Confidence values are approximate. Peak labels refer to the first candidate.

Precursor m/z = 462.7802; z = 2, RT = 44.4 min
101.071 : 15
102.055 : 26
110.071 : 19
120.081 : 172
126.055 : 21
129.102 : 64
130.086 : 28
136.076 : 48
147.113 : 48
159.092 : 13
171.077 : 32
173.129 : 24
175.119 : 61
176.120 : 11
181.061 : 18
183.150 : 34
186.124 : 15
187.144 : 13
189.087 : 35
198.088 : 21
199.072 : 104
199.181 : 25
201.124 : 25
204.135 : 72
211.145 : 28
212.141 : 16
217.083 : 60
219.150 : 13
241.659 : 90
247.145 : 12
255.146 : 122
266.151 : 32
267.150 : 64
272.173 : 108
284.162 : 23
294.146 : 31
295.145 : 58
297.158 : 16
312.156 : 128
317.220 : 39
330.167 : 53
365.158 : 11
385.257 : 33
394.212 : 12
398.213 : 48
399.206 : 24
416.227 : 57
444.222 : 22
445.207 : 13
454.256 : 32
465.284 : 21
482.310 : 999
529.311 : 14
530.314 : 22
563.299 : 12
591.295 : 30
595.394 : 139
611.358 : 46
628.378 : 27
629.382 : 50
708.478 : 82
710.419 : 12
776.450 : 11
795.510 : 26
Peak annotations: 175.119: y(1), 272.173: y(2), 385.257: y(3), 482.310: y(4), 241.659: y(4)++, 595.394: y(5), 708.478: y(6), 795.510: y(7), 217.083: b(2), 330.167: b(3), 255.146: y(2)-NH3, 465.284: y(4)-NH3, 199.072: b(2)-H2O, 312.156: b(3)-H2O, 102.055: a(1), 189.087: a(2), 173.129: int. SL-CO, 183.150: int. LP-CO, 201.124: int. SL, 211.145: int. LP
Candidate sequences:
1. ESLLPLPR | confident, 99%
Calculated monoisotopic mass: 923.5440 Da; Error: +2.0 ppm; Bonds covered: 7 of 7; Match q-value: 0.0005; Neutral mass: 923.546 Da

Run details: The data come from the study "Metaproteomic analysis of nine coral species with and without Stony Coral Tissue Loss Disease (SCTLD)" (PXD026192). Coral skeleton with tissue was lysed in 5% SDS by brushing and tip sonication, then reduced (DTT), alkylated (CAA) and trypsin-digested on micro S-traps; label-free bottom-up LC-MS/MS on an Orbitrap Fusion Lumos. The protease here was trypsin. Analysis was carried out on Orbitrap Fusion Lumos.